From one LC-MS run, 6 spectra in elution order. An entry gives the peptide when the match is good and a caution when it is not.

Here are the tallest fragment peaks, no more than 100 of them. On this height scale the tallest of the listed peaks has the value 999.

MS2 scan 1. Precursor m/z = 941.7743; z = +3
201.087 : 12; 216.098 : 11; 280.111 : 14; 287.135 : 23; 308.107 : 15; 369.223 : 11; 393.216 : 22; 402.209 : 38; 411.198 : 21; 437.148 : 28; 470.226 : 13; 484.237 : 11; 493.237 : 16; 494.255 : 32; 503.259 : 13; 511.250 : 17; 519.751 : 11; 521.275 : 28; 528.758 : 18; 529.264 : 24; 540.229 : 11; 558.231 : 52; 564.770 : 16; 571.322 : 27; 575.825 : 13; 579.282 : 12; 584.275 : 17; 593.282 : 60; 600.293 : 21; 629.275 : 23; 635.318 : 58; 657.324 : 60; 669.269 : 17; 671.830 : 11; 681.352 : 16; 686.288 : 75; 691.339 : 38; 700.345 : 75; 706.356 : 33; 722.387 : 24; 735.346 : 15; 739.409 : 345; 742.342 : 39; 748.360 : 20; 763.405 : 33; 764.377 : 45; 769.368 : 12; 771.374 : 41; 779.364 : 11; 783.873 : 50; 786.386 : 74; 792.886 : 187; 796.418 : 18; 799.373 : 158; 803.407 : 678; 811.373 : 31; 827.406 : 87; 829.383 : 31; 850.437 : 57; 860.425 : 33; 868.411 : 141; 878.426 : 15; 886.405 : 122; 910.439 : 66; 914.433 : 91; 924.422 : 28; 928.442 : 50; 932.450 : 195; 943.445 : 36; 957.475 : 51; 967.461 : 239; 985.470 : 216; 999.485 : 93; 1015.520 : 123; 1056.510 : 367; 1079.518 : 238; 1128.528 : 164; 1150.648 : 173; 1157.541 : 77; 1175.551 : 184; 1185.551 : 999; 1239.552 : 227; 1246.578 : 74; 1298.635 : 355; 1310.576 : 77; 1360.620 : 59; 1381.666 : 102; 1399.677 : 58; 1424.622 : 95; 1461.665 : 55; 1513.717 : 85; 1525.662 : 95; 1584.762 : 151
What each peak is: internal AE = 201.087; internal TN = 216.098; internal C(cam)F-CO = 280.111; internal TNA = 287.135; internal C(cam)F = 308.107; y3 = 393.216; y7++ = 402.209; internal PANQ = 411.198; internal C(cam)FE = 437.148; b8-H2O++ = 484.237; b8++ = 493.237; b9-H2O++ = 519.751; y4 = 521.275; b9++ = 528.758; b9++ iso1 = 529.264; b4 = 558.231; y5-CH4SO = 571.322; b10-H2O++ = 584.275; b10++ = 593.282; y5 = 635.318; b5 = 686.288; b12-H2O++ = 691.339; b12++ = 700.345; y6 = 706.356; y7-CH4SO = 739.409; b13-H2O++ = 748.360; a6 = 771.374; b14-H2O++ = 783.873; y7-NH3 = 786.386; b14++ = 792.886; b6 = 799.373; y7 = 803.407; y14-NH3++ = 811.373; b7 = 886.405; y8-H2O = 914.433; y8 = 932.450; a8 = 957.475; b8-H2O = 967.461; b8 = 985.470; y9-CH4SO = 1015.520; b9 = 1056.510; y9 = 1079.518; y10-CH4SO = 1175.551; b10 = 1185.551; y10 = 1239.552; y11-CH4SO = 1246.578; b11 = 1298.635; y11 = 1310.576; b12-H2O = 1381.666; b12 = 1399.677; y12 = 1424.622; b13 = 1513.717; y13 = 1525.662; b14 = 1584.762
Call: AYH(cam)EQLSVAEITNAC(cam)FEPANQM(ox)VK
Estimated probability: 55%
Also possible: AYHE(cam)QLSVAEITNAC(cam)FEPANQM(ox)VK - 20%; other - 25%
The site of the modification is ambiguous.

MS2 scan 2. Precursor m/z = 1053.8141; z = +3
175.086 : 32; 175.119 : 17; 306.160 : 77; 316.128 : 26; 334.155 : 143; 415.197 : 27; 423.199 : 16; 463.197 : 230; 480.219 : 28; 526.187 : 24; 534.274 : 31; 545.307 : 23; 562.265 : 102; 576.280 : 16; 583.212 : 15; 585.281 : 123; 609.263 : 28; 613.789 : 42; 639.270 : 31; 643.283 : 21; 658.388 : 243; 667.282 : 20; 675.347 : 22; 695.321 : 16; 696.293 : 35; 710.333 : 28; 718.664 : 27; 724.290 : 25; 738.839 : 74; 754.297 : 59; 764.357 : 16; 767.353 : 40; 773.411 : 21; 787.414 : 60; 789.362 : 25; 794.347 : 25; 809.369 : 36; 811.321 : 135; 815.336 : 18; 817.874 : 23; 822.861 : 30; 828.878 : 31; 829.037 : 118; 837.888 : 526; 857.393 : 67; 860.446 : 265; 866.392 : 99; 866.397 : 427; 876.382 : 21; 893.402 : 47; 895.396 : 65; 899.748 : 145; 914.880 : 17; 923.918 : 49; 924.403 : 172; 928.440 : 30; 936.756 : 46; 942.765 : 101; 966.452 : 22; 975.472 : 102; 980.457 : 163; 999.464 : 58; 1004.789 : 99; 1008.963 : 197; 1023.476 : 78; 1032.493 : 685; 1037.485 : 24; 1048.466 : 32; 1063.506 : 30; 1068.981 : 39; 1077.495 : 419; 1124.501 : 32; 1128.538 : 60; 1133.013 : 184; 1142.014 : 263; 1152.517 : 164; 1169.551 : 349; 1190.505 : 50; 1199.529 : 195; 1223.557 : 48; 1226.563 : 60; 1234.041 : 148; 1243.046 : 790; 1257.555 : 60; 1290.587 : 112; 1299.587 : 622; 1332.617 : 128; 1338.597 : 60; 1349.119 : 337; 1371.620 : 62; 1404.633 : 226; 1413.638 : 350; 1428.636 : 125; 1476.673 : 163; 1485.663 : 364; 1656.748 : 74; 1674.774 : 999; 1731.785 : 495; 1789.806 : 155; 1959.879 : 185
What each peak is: y1 = 175.119; a2 = 306.160; internal WE = 316.128; b2 = 334.155; internal WEV = 415.197; b3 = 463.197; internal H(cam)GID = 480.219; internal SDEH(cam) = 526.187; a4 = 534.274; y4 = 545.307; b4 = 562.265; y10-H2O++ = 576.280; y10++ = 585.281; internal PTGSYH = 643.283; y5 = 658.388; b5 = 675.347; y12++ = 710.333; y13++ = 738.839; y6 = 773.411; y14++ = 789.362; y15-H2O++ = 828.878; y15++ = 837.888; y7 = 860.446; y16++ = 895.396; y24+++ = 899.748; y25+++ = 942.765; y8 = 975.472; y18++ = 980.457; y26+++ = 1004.789; y9 = 1032.493; y19-NH3++ = 1068.981; y19++ = 1077.495; y20-H2O++ = 1133.013; y20++ = 1142.014; y10-NH3 = 1152.517; y10 = 1169.551; y21++ = 1199.529; y22-H2O++ = 1234.041; y22++ = 1243.046; b10 = 1257.555; y23-H2O++ = 1290.587; y23++ = 1299.587; y11 = 1332.617; y24++ = 1349.119; y25-H2O++ = 1404.633; y25++ = 1413.638; b25++ = 1428.636; y13 = 1476.673; b12 = 1485.663; y15-H2O = 1656.748; y15 = 1674.774; y16 = 1789.806
Call: FWEVISDEH(cam)GIDPTGSYHGDSDLQLER
Estimated probability: 75%
Also possible: other - 25%

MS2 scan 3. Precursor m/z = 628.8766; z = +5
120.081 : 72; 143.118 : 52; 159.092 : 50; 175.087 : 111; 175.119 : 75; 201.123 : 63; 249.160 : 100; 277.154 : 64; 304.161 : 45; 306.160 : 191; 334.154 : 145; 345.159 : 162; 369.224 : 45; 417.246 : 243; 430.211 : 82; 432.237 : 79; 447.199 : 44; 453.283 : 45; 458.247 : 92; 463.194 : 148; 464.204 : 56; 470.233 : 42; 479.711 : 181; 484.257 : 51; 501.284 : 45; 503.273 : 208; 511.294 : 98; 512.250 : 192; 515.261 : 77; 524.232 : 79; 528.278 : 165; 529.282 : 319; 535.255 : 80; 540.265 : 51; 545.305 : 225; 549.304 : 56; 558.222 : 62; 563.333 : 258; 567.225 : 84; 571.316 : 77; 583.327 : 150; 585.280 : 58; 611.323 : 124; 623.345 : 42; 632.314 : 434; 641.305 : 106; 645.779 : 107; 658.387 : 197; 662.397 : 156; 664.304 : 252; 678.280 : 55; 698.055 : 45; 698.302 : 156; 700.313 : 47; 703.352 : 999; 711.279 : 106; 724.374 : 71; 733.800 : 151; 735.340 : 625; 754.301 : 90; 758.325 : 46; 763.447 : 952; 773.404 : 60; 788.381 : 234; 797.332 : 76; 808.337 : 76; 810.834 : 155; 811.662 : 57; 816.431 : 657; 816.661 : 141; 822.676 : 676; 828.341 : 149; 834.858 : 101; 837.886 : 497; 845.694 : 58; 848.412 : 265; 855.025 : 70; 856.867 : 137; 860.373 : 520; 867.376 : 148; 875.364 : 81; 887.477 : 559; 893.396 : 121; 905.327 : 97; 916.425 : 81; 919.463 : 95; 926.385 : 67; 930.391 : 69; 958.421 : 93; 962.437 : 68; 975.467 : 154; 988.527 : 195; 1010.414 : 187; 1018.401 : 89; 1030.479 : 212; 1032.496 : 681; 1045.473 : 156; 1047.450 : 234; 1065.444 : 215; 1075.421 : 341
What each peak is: F immonium = 120.081; W immonium = 159.092; y1 = 175.119; y2 = 304.161; a2 = 306.160; b2 = 334.154; y3 = 417.246; b3 = 463.194; y4-NH3 = 528.278; y4 = 545.305; y10++ = 585.280; y5 = 658.387; b12++ = 733.800; y6 = 773.404; y22+++ = 822.676; b22+++ = 828.341; y15++ = 837.886; y23+++ = 860.373; y24+++ = 893.396; y8 = 975.467; y9 = 1032.496; parent+++ = 1047.450
Call: FWEVISDEHGIDPTGSYHGDSDLQLER, carrying a calcium ion in place of two protons (+37.947 Da) at an undetermined site
Estimated probability: 90%

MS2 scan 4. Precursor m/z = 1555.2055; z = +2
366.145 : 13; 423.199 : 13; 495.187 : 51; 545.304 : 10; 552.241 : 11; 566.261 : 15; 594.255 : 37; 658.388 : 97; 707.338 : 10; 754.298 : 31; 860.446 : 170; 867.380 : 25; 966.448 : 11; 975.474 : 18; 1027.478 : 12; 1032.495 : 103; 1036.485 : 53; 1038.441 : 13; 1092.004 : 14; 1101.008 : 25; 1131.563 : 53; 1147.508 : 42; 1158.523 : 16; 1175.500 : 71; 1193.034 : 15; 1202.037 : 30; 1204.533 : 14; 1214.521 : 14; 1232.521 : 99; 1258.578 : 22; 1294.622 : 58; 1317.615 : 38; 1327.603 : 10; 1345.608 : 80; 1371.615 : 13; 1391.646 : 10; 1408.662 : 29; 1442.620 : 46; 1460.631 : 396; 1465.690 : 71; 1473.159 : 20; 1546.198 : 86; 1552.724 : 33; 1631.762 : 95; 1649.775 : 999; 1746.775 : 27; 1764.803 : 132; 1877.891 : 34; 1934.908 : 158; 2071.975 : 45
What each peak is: b2 = 366.145; internal HGID = 423.199; b3 = 495.187; y4 = 545.304; a4 = 566.261; b4 = 594.255; y5 = 658.388; b5 = 707.338; y7 = 860.446; y8 = 975.474; y19-H2O++ = 1027.478; y9 = 1032.495; y19++ = 1036.485; b8 = 1038.441; y20-H2O++ = 1092.004; y20++ = 1101.008; y10 = 1131.563; a9 = 1147.508; y21++ = 1158.523; b9 = 1175.500; y22-H2O++ = 1193.034; y22++ = 1202.037; a10 = 1204.533; b10-H2O = 1214.521; b10 = 1232.521; y23++ = 1258.578; y11 = 1294.622; a11 = 1317.615; b11-H2O = 1327.603; b11 = 1345.608; y12-NH3 = 1391.646; y12 = 1408.662; b12-H2O = 1442.620; b12 = 1460.631; y13 = 1465.690; y26-NH3++ = 1473.159; parent-H2O++ = 1546.198; y14 = 1552.724; y15-H2O = 1631.762; y15 = 1649.775; y16 = 1764.803; y17 = 1877.891; y18 = 1934.908; y19 = 2071.975
Call: FW(diox)EVISDEHGIDPSGNYVGDSDLQLER
Estimated probability: 90%
Elemental formula: C135H197N35O50
Calculated monoisotopic mass: 3108.3949 Da
Mass error: +0.5 ppm
Matched intensity: 97%

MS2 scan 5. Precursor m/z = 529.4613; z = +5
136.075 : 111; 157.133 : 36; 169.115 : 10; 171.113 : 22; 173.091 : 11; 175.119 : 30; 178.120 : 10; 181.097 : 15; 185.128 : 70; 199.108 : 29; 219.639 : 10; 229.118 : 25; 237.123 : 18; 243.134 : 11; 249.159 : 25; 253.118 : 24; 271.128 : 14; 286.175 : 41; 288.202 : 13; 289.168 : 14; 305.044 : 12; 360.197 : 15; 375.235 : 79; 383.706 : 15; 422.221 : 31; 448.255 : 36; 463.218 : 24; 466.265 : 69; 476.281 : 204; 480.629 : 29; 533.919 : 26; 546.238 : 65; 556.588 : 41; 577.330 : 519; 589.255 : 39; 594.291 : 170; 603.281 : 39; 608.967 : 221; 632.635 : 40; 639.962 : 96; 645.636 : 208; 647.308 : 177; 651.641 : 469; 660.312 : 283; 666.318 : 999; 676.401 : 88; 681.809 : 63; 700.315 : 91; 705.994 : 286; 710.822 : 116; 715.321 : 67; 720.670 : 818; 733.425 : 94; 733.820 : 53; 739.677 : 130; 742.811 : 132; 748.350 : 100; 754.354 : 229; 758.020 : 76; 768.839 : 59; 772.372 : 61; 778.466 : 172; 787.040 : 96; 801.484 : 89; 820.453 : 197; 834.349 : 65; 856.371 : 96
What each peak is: Y immonium = 136.075; a2 = 157.133; internal TP-CO = 171.113; internal AT = 173.091; y1 = 175.119; internal TP-H2O = 181.097; b2 = 185.128; internal TP = 199.108; b3 = 286.175; y2 = 288.202; y5++ = 289.168; y3 = 375.235; internal TPTY = 463.218; b5-H2O = 466.265; y4 = 476.281; y5 = 577.330; y18+++ = 647.308; y19+++ = 666.318; y6 = 676.401; y20+++ = 720.670; y7 = 733.425; y21+++ = 754.354; y8 = 820.453
Call: LATPTYGDLNHLVSATMSGVTTSLR plus a calcium ion in place of two protons (+37.947 Da), site not determined
Estimated probability: 90%

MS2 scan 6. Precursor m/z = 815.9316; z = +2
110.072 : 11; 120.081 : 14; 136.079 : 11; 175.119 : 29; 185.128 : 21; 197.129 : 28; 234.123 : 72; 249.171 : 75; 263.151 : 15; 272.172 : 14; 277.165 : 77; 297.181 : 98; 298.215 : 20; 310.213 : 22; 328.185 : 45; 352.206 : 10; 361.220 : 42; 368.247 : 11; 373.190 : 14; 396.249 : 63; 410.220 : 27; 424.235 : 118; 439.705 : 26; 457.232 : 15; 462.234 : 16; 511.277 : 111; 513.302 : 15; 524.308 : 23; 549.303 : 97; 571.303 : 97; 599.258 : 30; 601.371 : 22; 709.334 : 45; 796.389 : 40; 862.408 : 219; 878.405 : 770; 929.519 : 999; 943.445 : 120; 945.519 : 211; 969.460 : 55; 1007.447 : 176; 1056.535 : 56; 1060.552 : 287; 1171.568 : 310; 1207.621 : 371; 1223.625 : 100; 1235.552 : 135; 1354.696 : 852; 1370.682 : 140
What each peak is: H immonium = 110.072; F immonium = 120.081; y1 = 175.119; a2 = 249.171; b2 = 277.165; b3 = 424.235; b4 = 571.303; y9 = 929.519; y10 = 1060.552; b10 = 1171.568; y11 = 1207.621; y12 = 1354.696
Call: (+26)-LHFFMPGFAPLTAR
Estimated probability: 35%
Also possible: other - 65%

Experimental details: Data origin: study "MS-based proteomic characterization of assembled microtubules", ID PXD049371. The sample was obtained from Bos taurus. The study examines whether GDP-tubulin can assemble into microtubules. Proteomics compares the protein content of tubulin purified from bovine brain (Total) with microtubules grown from stable GMPCPP seeds in the presence of GDP-tubulin or GTP-tubulin. Sample conditions: material: purified brain tubulin; treatment: none (purified tubulin). Peptides were generated by digestion with trypsin. The data come from Q Exactive HF.